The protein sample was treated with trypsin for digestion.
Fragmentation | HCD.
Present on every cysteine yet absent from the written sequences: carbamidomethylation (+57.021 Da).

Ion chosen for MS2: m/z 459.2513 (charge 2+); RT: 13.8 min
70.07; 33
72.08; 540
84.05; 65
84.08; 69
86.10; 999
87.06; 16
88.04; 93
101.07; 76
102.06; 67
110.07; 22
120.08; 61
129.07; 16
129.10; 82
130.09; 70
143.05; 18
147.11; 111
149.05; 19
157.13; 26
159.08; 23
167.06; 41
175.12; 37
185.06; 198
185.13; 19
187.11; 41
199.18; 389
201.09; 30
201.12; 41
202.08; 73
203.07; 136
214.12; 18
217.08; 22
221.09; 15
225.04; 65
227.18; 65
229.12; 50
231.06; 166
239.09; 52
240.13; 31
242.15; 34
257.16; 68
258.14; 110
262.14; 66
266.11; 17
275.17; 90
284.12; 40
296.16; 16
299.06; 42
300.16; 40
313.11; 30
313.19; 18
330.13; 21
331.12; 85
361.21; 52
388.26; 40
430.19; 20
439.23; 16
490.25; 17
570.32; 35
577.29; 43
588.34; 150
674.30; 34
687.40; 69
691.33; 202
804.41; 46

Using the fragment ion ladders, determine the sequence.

Taking the precursor at m/z 459.2513 with its charge of 2+, we get a neutral mass of 916.488 Da.

y ions read from the C-terminal end; the starting point is water plus a proton (19.018):
y1 147.11: +128.09 = K
y2 262.14: +115.03 = D
y3 361.21: +99.07 = V
y4 490.25: +129.04 = E
y5 577.29: +87.04 = S
y6 691.33: +114.04 = N
y7 804.41: +113.08 = L/I
End of the y ladder to MH+: 113.09 = L/I

Answer: the peptide is LINSEVDK, with calculated mass 916.487 Da. The ladders do not distinguish L from I.

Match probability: 0.99
Ions assigned:
- 86.10: imm(L/I)
- 72.08: imm(V)
- 199.18: a2
- 691.33: y6
- 147.11: y1
- 88.04: imm(D)
- 331.12: int. NSE
- 129.10: y1-18
- 202.08: int. NS
- 130.09: y1-17
- 84.08: imm(K-17)
- 102.06: imm(E)
- 262.14: y2
- 84.05: imm(E-18)
- 227.18: b2
- 361.21: y3
- 229.12: int. EV
- 804.41: y7
- 577.29: y5
- 201.12: int. EV-28
- 674.30: y6-17
- 313.11: int. NSE-18
- 217.08: int. SE
- 430.19: int. NSEV
- 490.25: y4
- 87.06: imm(N)